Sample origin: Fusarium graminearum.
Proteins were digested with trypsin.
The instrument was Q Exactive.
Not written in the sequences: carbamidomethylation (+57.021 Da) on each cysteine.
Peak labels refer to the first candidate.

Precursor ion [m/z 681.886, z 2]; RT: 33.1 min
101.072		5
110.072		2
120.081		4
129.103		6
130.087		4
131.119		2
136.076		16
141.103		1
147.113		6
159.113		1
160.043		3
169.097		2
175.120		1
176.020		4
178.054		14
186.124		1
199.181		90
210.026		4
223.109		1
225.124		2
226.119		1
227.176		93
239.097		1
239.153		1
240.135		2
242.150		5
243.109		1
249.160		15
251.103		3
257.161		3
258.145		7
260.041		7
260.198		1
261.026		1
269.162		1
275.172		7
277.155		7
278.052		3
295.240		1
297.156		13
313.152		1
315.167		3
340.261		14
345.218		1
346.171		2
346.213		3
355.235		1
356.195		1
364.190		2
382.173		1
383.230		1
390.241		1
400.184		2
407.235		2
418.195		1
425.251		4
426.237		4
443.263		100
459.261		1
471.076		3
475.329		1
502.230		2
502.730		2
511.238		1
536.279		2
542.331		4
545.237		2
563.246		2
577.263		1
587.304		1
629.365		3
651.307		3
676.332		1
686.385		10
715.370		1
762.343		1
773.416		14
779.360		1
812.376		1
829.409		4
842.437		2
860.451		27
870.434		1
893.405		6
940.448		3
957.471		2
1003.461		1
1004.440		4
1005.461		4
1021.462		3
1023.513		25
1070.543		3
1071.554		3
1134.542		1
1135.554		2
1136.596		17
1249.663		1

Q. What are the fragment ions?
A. 443.263 is y4; 227.176 is b2; 199.181 is a2; 860.451 is y9; 1023.513 is y10; 1136.596 is y11; 136.076 is imm Y; 249.160 is internal-IY-CO; 773.416 is y8; 340.261 is b3; 297.156 is internal-PAQ; 686.385 is y7; 277.155 is internal-IY; 258.145 is y2-NH3; 275.172 is y2; 147.113 is y1; 129.103 is y1-H2O; 101.072 is imm Q; 426.237 is y4-NH3; 425.251 is y4-H2O; 542.331 is y5; 130.087 is y1-NH3; 251.103 is internal-YS; 257.161 is y2-H2O; 346.213 is y3; 629.365 is y6; 169.097 is internal-PA; 364.190 is internal-IYS; 842.437 is y9-H2O; 141.103 is internal-PA-CO; 390.241 is internal-IIY; 223.109 is internal-YS-CO

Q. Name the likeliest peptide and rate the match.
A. IIIYSSGSVPAQK
Estimated confidence: confident, 99%
Other possibilities: none